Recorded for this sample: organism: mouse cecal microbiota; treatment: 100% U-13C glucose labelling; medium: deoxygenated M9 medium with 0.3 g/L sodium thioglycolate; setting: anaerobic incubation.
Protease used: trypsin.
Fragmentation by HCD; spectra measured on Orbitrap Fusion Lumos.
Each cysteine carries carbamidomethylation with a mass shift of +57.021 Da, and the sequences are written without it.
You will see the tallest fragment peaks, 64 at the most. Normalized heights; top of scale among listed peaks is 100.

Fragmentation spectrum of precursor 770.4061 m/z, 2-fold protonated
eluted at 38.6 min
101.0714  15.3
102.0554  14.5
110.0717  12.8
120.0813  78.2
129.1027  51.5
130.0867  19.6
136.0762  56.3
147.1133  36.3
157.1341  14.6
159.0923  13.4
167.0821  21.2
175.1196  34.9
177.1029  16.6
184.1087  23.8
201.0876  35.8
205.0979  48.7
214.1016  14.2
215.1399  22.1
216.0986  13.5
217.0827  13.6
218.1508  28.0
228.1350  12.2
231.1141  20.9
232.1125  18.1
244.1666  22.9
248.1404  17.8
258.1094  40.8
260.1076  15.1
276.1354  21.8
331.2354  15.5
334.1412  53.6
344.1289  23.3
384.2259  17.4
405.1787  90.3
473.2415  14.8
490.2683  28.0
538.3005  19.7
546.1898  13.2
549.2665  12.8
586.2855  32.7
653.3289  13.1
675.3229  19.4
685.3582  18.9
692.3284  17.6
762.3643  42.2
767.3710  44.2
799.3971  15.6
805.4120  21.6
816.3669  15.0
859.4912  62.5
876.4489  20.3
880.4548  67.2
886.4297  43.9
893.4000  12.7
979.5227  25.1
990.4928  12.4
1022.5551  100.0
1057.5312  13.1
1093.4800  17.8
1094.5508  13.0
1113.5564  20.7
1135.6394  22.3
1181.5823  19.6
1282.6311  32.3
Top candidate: FGEAIYGEDKVLAK - high
Modifications: none | Elemental formula: C71H110N16O22 | Monoisotopic mass: 1538.7981 Da | Matched intensity: 43% | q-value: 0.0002 | Measured neutral mass: 1538.798 Da | Order taken from the database: F1-G2, G7-V11
Fragment matches: 102.0554 = imm E; 120.0813 = imm F; 129.1027 = y1-H2O; 130.0867 = y1-NH3; 136.0762 = imm Y; 147.1133 = y1; 177.1029 = a2; 205.0979 = b2; 218.1508 = y2; 258.1094 = int. GEA; 331.2354 = y3; 334.1412 = b3; 405.1787 = b4; 653.3289 = b12-NH3 2+; 859.4912 = y8; 1022.5551 = y9; 1093.4800 = b10-NH3; 1135.6394 = y10
Likely also present: QMTSDVINDTVYR (2+), giving 175.1196 = y1; 260.1076 = b2; 538.3005 = y4; 767.3710 = y6; 880.4548 = y7; 979.5227 = y8; 1094.5508 = y9; 1181.5823 = y10; 1282.6311 = y11